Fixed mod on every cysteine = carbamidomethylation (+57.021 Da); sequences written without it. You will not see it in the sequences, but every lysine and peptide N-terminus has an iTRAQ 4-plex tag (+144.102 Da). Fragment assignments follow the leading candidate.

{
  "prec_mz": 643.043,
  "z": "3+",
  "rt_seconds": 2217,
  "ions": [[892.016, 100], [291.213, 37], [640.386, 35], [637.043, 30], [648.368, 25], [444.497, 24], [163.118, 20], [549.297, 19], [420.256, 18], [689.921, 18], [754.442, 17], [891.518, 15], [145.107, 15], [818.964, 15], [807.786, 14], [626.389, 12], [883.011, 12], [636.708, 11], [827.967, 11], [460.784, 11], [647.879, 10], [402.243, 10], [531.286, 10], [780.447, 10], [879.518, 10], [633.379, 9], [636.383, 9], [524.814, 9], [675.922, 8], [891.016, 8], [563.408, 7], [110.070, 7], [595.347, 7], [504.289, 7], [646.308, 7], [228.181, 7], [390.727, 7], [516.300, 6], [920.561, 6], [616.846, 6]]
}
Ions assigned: y1 (291.21), y2 (420.26), y3 (549.30), y4 (648.37), y5 (920.56), y5(2+) (460.78), y6(2+) (524.81), y8(2+) (647.88), b3 (633.38), b4 (780.45), b4(2+) (390.73), b5 (879.52), b6(2+) (504.29), b7(2+) (640.39), b8(2+) (689.92), b9(2+) (754.44), b10(2+) (818.96), y2-H2O (402.24), y3-H2O (531.29), y6-NH3(2+) (516.30), parent-H2O(3+) (637.04), whole tag (145.11)
Possible identities:
- SKEFVQKVEEK: probable, 90%
Molecular formula: C76[13C]12H147N19[15N]4O24
Monoisotopic mass: 1926.1273 Da
Intensity explained: 54%
Backbone bonds with an ion: 8 of 10
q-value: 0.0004
Source protein: Choline-phosphate cytidylyltransferase A (PCYT1A, P49585)
Protein positions: 260-270
Residues the ladder does not order: S1-E3

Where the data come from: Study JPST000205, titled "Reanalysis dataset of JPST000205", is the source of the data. The sample was taken from Homo sapiens. Sample conditions: strain: HCT116; material: cells; health: colorectal cancer; itraq mix: metastatic clone (116, 117) vs non-metastatic parent clone (114, 115). Digestion: trypsin. Analysis was carried out on LTQ Orbitrap Velos.